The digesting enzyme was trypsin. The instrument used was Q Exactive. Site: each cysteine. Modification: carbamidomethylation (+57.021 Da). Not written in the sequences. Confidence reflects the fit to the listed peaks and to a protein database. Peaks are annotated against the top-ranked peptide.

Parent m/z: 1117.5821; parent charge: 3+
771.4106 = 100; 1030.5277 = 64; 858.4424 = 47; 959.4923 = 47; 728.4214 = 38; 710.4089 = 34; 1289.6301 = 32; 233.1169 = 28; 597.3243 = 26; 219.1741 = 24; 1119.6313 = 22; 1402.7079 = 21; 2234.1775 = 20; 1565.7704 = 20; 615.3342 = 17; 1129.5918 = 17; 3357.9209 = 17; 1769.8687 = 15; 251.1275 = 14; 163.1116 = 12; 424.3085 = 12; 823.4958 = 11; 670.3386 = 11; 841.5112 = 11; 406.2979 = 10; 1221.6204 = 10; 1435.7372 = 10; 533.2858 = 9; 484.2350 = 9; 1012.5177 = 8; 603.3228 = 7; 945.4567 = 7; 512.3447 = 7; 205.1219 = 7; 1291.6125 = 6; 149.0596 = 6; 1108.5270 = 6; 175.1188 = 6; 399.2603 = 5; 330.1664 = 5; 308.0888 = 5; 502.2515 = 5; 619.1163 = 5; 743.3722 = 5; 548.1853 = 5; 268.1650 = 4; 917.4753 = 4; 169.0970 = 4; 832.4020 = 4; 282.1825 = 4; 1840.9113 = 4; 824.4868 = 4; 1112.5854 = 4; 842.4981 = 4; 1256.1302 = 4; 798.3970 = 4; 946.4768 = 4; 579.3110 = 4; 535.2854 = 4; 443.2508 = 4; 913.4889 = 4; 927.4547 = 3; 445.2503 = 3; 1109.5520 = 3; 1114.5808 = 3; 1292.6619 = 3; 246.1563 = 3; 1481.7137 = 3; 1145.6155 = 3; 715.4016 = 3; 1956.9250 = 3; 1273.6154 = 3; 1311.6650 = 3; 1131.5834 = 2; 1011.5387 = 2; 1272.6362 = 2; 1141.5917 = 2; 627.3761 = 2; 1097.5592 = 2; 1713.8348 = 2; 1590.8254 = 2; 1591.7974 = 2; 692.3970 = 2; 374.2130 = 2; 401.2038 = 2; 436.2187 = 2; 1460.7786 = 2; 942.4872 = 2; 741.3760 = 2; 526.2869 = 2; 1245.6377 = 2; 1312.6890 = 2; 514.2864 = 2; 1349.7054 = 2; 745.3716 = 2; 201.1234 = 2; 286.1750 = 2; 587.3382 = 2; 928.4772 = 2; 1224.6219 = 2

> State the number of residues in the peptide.
Number of residues: 33.

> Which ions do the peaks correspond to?
175.1188 y1 | 246.1563 y2 | 374.2130 y3 | 445.2503 y4 | 603.3228 y6 | 771.4106 y8 | 858.4424 y9 | 959.4923 y10 | 1030.5277 y11 | 1129.5918 y12 | 1289.6301 y13 | 1402.7079 y14 | 1565.7704 y15 | 1769.8687 y17 | 1840.9113 y18 | 330.1664 b3 | 401.2038 b4 | 502.2515 b5 | 615.3342 b6 | 728.4214 b7 | 841.5112 b8 | 1012.5177 y11-18 | 484.2350 b5-18 | 597.3243 b6-18 | 710.4089 b7-18 | 823.4958 b8-18 | 587.3382 a6 | 169.0970 internal PA | 268.1650 internal IAT-18 | 282.1825 internal IPA | 286.1750 internal IAT | 399.2603 internal IATL

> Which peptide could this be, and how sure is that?
TDIATLLIPAITTADAGFYLCVATSPAGTAQAR - 0.99